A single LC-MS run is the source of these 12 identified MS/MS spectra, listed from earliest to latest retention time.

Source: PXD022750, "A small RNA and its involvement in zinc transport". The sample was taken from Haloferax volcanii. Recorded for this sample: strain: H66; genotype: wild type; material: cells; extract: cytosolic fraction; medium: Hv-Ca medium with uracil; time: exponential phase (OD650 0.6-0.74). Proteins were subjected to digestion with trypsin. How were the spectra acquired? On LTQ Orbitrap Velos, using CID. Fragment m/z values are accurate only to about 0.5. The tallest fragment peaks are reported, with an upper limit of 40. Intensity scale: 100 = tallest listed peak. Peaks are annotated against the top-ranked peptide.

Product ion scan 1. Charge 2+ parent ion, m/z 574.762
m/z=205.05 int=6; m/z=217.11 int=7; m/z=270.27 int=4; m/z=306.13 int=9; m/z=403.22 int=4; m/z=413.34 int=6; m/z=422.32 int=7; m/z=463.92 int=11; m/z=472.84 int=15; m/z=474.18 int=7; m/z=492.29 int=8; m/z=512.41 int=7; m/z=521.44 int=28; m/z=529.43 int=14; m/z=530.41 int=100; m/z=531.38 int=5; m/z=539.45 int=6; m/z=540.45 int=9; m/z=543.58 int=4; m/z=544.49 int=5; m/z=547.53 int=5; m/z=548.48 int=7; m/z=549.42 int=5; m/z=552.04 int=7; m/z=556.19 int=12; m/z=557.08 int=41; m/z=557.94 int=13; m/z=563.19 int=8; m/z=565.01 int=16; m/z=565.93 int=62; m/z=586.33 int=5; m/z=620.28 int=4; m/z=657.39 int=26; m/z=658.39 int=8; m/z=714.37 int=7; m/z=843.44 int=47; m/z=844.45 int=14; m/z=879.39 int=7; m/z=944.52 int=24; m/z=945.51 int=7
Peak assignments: 205.05 y(2); 270.27 b(2); 306.13 y(3); 463.92 b(10)-H2O++; 472.84 b(10)++; 474.18 y(5)-H2O; 492.29 y(5); 512.41 b(5)-NH3; 521.44 b(11)-H2O++; 529.43 b(5); 530.41 b(11)++; 563.19 y(6); 565.93 parent-H2O++; 586.33 b(6); 620.28 y(7); 657.39 b(7); 658.39 b(7) iso1; 714.37 b(8); 843.44 b(9); 844.45 b(9) iso1; 879.39 y(10); 944.52 b(10); 945.51 b(10) iso1
Peptide call: LRDGSGAGETDA [almost certain]
Molecular formula: C44H73N15O21
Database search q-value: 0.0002
Observed mass: 1147.509 Da

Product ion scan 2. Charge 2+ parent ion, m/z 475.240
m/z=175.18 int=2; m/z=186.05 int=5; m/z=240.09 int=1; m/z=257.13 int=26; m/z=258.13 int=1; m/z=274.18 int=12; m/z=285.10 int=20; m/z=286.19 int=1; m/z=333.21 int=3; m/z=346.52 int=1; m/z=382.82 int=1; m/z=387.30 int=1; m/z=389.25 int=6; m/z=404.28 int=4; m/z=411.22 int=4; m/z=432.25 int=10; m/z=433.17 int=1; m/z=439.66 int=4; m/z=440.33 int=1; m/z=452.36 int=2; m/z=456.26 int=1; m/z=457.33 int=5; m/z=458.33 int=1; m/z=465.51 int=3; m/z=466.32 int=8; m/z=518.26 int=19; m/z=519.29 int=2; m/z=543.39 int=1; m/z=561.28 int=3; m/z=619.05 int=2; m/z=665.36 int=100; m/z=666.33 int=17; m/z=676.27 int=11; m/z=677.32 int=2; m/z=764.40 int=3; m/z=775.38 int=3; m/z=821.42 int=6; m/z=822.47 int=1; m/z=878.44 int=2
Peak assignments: 186.05 b(3); 257.13 y(2)-NH3 or a(4); 274.18 y(2); 285.10 b(4); 333.21 y(5)++; 389.25 y(3); 404.28 a(5); 411.22 y(7)++; 432.25 b(5); 433.17 b(5) iso1; 439.66 y(8)++; 466.32 parent-H2O++; 518.26 y(4); 519.29 y(4) iso1; 561.28 b(6); 665.36 y(5); 666.33 y(5) iso1; 676.27 b(7); 677.32 b(7) iso1; 764.40 y(6); 775.38 b(8); 821.42 y(7); 822.47 y(7) iso1
Peptide call: AGGVFEDVR [almost certain]
Molecular formula: C41H64N12O14
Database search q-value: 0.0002
Observed mass: 948.465 Da

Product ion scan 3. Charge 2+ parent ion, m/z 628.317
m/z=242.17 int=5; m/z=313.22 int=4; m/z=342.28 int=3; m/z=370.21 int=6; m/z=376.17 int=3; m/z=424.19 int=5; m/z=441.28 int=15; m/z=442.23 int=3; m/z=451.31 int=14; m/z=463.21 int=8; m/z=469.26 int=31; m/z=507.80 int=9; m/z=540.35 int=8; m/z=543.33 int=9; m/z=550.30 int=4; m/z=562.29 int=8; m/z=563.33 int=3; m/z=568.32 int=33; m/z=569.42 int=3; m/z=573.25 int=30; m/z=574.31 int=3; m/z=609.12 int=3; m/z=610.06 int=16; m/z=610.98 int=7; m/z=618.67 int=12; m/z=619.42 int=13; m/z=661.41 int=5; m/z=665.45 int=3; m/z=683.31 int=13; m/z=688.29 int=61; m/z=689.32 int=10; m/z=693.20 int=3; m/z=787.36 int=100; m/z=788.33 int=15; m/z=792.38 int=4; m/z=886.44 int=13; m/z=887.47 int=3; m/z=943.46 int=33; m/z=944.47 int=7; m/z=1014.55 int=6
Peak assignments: 242.17 b(3); 313.22 b(4); 342.28 a(5); 370.21 b(5); 441.28 a(6); 451.31 b(6)-H2O; 463.21 y(9)-H2O++; 469.26 b(6); 507.80 y(10)++; 540.35 a(7); 543.33 y(11)++; 550.30 b(7)-H2O; 568.32 b(7); 569.42 b(7) iso1; 573.25 y(5); 574.31 y(5) iso1; 619.42 parent-H2O++; 665.45 b(8)-H2O; 683.31 b(8); 688.29 y(6); 689.32 y(6) iso1; 787.36 y(7); 788.33 y(7) iso1; 886.44 y(8); 887.47 y(8) iso1; 943.46 y(9); 944.47 y(9) iso1; 1014.55 y(10)
Peptide call: GLAAGVVDPEDGR [almost certain]
Molecular formula: C52H86N16O20
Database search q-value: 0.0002
Observed mass: 1254.619 Da

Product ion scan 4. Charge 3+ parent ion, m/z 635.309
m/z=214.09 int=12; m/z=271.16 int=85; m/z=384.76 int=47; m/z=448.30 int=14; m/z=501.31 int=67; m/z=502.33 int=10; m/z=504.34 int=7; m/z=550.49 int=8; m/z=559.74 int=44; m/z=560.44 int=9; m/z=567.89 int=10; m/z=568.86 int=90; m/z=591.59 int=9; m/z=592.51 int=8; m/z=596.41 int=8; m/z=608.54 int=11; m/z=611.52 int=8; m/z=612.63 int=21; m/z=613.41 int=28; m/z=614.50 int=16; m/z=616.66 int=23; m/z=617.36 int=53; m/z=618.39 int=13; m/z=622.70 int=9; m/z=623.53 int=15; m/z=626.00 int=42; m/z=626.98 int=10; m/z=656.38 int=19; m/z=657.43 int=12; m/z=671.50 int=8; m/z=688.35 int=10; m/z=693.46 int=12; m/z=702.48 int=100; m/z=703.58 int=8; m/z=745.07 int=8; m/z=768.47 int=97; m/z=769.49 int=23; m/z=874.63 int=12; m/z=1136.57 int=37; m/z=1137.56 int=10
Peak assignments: 214.09 y(2)-H2O; 384.76 y(8)++; 501.31 y(5); 502.33 y(5) iso1; 504.34 b(9)++; 559.74 b(10)-H2O++; 568.86 b(10)++; 596.41 y(6)-H2O; 608.54 b(11)-H2O++; 617.36 b(11)++; 656.38 y(13)-H2O++; 671.50 y(7); 693.46 b(13)-H2O++; 702.48 b(13)++; 768.47 y(8); 769.49 y(8) iso1; 1136.57 b(10); 1137.56 b(10) iso1
Peptide call: FRPSSESESEPGIPTAGR [highly likely]
Molecular formula: C80H126N24O30
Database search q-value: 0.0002
Observed mass: 1902.905 Da

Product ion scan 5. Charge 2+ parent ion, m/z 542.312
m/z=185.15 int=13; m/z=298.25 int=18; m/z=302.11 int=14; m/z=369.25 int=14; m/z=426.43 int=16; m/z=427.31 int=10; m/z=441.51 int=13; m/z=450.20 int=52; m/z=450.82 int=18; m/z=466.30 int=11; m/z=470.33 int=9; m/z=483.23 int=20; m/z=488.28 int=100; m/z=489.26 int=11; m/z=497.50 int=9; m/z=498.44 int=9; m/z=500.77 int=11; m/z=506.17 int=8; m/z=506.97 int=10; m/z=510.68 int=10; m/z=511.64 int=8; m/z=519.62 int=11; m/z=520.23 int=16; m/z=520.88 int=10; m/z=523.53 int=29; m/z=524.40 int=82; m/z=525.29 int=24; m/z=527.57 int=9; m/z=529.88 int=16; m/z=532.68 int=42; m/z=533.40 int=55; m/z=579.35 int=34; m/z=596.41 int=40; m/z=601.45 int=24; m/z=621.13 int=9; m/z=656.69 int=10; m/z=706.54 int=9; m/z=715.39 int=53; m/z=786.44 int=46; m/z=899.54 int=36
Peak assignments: 185.15 b(2); 298.25 b(3); 369.25 b(4); 450.20 y(8)++; 466.30 b(5)-NH3; 470.33 y(4)-H2O; 483.23 b(5); 488.28 y(4); 489.26 y(4) iso1; 506.97 y(9)++; 533.40 parent-H2O++; 579.35 b(6)-NH3; 596.41 b(6); 601.45 y(5); 715.39 y(6); 786.44 y(7); 899.54 y(8)
Peptide call: AILANLPESR [almost certain]
Molecular formula: C47H82N14O15
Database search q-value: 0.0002
Observed mass: 1082.609 Da

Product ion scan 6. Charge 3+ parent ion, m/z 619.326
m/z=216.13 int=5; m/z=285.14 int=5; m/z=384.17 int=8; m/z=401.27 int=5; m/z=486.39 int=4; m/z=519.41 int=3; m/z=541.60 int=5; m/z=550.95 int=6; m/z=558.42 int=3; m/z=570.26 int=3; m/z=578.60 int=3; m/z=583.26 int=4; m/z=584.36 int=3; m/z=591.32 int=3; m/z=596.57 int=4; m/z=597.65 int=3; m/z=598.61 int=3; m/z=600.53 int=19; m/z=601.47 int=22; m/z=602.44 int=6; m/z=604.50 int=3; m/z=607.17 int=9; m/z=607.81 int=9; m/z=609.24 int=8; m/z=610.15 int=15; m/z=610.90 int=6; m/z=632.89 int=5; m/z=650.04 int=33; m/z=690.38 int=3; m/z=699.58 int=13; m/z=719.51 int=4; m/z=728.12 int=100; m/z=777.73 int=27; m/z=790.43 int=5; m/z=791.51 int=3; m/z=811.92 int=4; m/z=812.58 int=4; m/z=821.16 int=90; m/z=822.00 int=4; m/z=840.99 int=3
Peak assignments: 216.13 b(2); 285.14 b(3)-H2O; 384.17 b(4)-H2O or y(3)-NH3; 401.27 y(3); 550.95 y(9)++; 558.42 b(6); 600.53 y(10)++; 650.04 y(11)++; 699.58 y(12)++; 728.12 y(13)++; 777.73 y(14)++; 821.16 y(15)++
Peptide call: SQSVGVVVPAYRPDPER [almost certain]
Molecular formula: C81H130N24O26
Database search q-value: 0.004
Observed mass: 1854.956 Da

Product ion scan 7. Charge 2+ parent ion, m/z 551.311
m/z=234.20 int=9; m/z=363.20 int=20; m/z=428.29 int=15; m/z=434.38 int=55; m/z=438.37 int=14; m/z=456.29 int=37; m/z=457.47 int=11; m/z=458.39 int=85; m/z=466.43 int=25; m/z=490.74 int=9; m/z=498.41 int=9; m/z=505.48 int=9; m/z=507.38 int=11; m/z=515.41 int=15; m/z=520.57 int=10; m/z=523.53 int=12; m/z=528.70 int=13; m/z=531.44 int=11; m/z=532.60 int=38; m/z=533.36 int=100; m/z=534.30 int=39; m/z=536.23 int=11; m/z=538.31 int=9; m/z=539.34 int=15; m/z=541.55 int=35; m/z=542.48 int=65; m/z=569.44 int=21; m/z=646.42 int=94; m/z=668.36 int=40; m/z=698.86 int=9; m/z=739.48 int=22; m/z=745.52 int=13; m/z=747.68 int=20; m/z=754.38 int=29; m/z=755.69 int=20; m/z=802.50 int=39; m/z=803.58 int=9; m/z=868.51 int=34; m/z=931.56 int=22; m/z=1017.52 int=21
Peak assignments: 234.20 y(2); 363.20 y(3); 428.29 a(5); 434.38 y(4); 438.37 b(5)-H2O; 456.29 b(5); 457.47 b(5) iso1; 466.43 y(9)++; 533.36 y(5); 534.30 y(5) iso1; 542.48 parent-H2O++; 569.44 b(6); 646.42 y(6); 668.36 b(7); 739.48 b(8); 745.52 y(7); 802.50 y(8); 803.58 y(8) iso1; 868.51 b(9); 931.56 y(9)
Peptide call: GLEGVLVAESK [almost certain]
Molecular formula: C48H84N12O17
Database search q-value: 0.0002
Observed mass: 1100.607 Da

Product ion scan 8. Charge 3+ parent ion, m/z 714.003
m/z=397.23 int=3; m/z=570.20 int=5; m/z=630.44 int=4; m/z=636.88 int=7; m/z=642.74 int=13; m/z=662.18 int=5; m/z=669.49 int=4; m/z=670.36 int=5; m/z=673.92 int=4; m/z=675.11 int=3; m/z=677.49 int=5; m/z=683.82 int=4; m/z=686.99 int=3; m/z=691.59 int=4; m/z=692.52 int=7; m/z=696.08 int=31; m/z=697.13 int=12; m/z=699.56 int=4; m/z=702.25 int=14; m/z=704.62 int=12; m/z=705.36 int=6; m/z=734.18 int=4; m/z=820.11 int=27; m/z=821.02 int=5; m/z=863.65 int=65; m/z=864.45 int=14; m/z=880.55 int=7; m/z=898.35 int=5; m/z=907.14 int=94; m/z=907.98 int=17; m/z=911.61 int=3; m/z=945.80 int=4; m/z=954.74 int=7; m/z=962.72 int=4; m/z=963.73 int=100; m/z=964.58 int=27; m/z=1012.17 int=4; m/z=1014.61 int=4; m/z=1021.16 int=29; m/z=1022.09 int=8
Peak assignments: 642.74 y(18)+++; 820.11 y(7); 821.02 y(7) iso1; 863.65 y(16)++; 907.14 y(17)++; 963.73 y(18)++; 1021.16 b(10) or y(19)++
Peptide call: VDLSSGDIAYEGIDDEDAKK [highly likely]
Molecular formula: C90H142N22O38
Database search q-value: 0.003
Observed mass: 2138.987 Da

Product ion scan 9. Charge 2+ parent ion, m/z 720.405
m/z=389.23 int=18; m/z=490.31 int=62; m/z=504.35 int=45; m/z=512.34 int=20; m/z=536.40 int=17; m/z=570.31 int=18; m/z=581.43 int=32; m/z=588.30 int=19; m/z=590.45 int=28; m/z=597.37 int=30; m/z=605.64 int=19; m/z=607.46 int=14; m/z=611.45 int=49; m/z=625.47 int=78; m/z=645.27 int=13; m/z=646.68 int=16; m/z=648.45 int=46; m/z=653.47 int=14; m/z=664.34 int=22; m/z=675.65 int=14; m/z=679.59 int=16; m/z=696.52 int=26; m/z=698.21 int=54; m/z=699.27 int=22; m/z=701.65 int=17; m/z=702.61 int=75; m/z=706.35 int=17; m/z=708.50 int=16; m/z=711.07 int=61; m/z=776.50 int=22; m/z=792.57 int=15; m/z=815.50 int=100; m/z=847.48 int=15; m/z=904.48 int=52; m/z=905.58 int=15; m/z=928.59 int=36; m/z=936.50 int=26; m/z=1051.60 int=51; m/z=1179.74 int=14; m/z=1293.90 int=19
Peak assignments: 490.31 y(4); 512.34 b(5); 607.46 b(6)-H2O; 625.47 b(6); 696.52 a(7); 711.07 parent-H2O++; 815.50 y(7); 928.59 y(8); 1293.90 b(12)
Peptide call: GIVELLVPESQQK [highly likely]
Molecular formula: C64H110N16O21
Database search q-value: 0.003
Observed mass: 1438.795 Da

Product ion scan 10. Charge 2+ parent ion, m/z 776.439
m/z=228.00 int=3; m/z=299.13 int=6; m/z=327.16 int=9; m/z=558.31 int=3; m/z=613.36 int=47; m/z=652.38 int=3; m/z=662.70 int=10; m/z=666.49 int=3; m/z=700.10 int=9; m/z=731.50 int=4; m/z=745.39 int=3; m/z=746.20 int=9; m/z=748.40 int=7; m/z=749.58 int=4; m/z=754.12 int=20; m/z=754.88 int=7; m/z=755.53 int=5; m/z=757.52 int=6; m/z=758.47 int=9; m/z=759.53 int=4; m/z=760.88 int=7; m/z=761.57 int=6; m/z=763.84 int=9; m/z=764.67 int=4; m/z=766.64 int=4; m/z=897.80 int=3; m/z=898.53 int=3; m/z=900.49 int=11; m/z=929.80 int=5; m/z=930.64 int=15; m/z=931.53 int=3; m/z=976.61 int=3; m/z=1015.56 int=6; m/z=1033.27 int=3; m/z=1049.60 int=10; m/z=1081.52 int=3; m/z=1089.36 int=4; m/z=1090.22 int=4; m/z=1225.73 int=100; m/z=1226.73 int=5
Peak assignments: 228.00 b(3); 299.13 a(4); 327.16 b(4); 613.36 y(11)++; 652.38 b(7); 662.70 y(12)++; 731.50 b(8)-H2O; 900.49 y(8); 1015.56 y(9); 1225.73 y(11); 1226.73 y(11) iso1
Peptide call: GVAVPIDPESVILSR [highly likely]
Molecular formula: C69H118N18O22
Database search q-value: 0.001
Observed mass: 1550.863 Da

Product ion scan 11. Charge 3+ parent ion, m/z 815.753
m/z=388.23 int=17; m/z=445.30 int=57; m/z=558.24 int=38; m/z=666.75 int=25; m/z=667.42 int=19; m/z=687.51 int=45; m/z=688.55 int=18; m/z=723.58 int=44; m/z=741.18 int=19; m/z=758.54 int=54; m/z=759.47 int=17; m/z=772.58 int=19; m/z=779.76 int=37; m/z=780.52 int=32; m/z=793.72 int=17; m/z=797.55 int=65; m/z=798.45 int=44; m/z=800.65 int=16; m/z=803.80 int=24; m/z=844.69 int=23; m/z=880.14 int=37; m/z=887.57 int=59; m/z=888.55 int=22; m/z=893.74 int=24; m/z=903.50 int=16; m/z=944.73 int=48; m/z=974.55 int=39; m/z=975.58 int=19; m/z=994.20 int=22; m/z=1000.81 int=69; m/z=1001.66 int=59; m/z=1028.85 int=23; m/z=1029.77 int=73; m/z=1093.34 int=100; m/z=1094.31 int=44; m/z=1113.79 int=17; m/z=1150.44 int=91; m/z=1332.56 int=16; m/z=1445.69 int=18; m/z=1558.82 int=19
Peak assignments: 388.23 y(3); 445.30 y(4); 666.75 b(13)++; 687.51 y(6); 688.55 y(6) iso1; 723.58 b(14)++; 758.54 y(7); 759.47 y(7) iso1; 779.76 b(15)++; 844.69 b(16)++; 880.14 b(17)++; 887.57 y(8); 888.55 y(8) iso1; 903.50 b(8); 944.73 b(18)++; 974.55 b(9); 975.58 b(9) iso1; 1000.81 y(9) or b(19)++; 1029.77 b(20)++; 1093.34 b(21)++; 1113.79 y(10); 1150.44 b(22)++; 1332.56 b(13); 1445.69 b(14); 1558.82 b(15)
Peptide call: EVVEM[+15.9949]VEAAGSDVLIEAELGQIK [highly likely]
Molecular formula: C105H177N25O39S
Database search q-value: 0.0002
Observed mass: 2444.237 Da

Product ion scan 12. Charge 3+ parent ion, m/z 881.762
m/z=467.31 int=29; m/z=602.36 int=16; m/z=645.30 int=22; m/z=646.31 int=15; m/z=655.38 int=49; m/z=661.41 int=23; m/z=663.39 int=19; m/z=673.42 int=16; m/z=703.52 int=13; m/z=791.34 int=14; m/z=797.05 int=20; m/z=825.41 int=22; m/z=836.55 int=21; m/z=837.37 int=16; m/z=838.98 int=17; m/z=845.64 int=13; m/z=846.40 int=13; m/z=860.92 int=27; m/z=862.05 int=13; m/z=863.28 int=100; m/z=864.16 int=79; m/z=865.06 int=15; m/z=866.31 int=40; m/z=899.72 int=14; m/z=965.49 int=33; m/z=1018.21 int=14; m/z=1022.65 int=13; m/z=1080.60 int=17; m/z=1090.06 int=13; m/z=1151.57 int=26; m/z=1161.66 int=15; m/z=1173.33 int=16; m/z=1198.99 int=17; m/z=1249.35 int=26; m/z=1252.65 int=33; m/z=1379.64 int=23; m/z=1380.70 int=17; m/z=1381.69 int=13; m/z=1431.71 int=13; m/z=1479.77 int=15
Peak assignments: 661.41 b(6); 860.92 y(16)++; 866.31 y(8); 965.49 y(9); 1080.60 y(10); 1090.06 y(20)-H2O++; 1151.57 y(11) or b(10); 1198.99 b(22)++; 1249.35 b(23)++; 1379.64 y(13) or b(12)
Peptide call: FADIDVFDVELDIADVDDFVAATK [highly likely]
Molecular formula: C120H179N25O42
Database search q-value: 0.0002
Observed mass: 2642.264 Da